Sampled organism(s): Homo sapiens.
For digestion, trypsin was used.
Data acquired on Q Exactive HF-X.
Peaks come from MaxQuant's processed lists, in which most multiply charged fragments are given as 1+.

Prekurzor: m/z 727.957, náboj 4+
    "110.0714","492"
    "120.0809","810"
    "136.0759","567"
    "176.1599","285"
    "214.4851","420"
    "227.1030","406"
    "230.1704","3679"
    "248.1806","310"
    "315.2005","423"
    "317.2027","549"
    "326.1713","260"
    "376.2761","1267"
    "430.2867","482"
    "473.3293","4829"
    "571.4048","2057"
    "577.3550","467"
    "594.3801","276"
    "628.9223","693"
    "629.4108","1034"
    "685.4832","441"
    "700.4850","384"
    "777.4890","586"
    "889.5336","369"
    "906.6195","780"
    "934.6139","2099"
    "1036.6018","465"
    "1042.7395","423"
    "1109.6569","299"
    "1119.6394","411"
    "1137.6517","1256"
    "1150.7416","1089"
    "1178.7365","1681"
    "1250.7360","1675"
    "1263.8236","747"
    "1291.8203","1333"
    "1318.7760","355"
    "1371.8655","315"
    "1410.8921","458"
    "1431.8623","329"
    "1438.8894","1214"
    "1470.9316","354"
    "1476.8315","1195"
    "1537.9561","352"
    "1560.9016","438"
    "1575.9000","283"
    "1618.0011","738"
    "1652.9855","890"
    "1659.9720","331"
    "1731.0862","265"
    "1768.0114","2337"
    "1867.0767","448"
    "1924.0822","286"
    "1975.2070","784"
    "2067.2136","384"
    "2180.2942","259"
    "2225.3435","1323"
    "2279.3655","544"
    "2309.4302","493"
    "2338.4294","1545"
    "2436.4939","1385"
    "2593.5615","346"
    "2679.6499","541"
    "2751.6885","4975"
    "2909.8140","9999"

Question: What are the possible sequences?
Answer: (tmt)-SIFK(tmt)PFIFVDDVK(tmt)LVPK(tmt)
Est. probability: 99%

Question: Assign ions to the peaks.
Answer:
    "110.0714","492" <unassigned>
    "120.0809","810" <immonium F>
    "136.0759","567" <unassigned>
    "176.1599","285" <unassigned>
    "214.4851","420" <unassigned>
    "227.1030","406" <unassigned>
    "230.1704","3679" <intact tag>
    "248.1806","310" <unassigned>
    "315.2005","423" <unassigned>
    "317.2027","549" <b1>
    "326.1713","260" <unassigned>
    "376.2761","1267" <y1>
    "430.2867","482" <b2>
    "473.3293","4829" <y2>
    "571.4048","2057" <y6^2>
    "577.3550","467" <b3>
    "594.3801","276" <unassigned>
    "628.9223","693" <y7^2>
    "629.4108","1034" <unassigned>
    "685.4832","441" <y4>
    "700.4850","384" <unassigned>
    "777.4890","586" <unassigned>
    "889.5336","369" <unassigned>
    "906.6195","780" <a4>
    "934.6139","2099" <b4>
    "1036.6018","465" <unassigned>
    "1042.7395","423" <y5>
    "1109.6569","299" <unassigned>
    "1119.6394","411" <unassigned>
    "1137.6517","1256" <unassigned>
    "1150.7416","1089" <a6>
    "1178.7365","1681" <b6>
    "1250.7360","1675" <unassigned>
    "1263.8236","747" <a7>
    "1291.8203","1333" <b7>
    "1318.7760","355" <unassigned>
    "1371.8655","315" <y8>
    "1410.8921","458" <a8>
    "1431.8623","329" <unassigned>
    "1438.8894","1214" <b8>
    "1470.9316","354" <y9>
    "1476.8315","1195" <unassigned>
    "1537.9561","352" <b9>
    "1560.9016","438" <unassigned>
    "1575.9000","283" <unassigned>
    "1618.0011","738" <y10>
    "1652.9855","890" <b10>
    "1659.9720","331" <unassigned>
    "1731.0862","265" <y11>
    "1768.0114","2337" <b11>
    "1867.0767","448" <b12>
    "1924.0822","286" <unassigned>
    "1975.2070","784" <y13>
    "2067.2136","384" <unassigned>
    "2180.2942","259" <unassigned>
    "2225.3435","1323" <unassigned>
    "2279.3655","544" <unassigned>
    "2309.4302","493" <unassigned>
    "2338.4294","1545" <unassigned>
    "2436.4939","1385" <b15>
    "2593.5615","346" <unassigned>
    "2679.6499","541" <unassigned>
    "2751.6885","4975" <unassigned>
    "2909.8140","9999" <unassigned>

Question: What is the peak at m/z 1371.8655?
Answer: The peak at m/z 1371.8655 belongs to y8, i.e. the last 8 residues (DDVKLVPK), charge 1+.

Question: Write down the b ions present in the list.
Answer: b1, b2, b3, b4, b6, b7, b8, b9, b10, b11, b12 and b15.

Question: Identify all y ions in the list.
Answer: y1, y2, y4, y5, y6, y7, y8, y9, y10, y11 and y13.

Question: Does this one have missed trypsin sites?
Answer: 1; cleavage was missed after K13.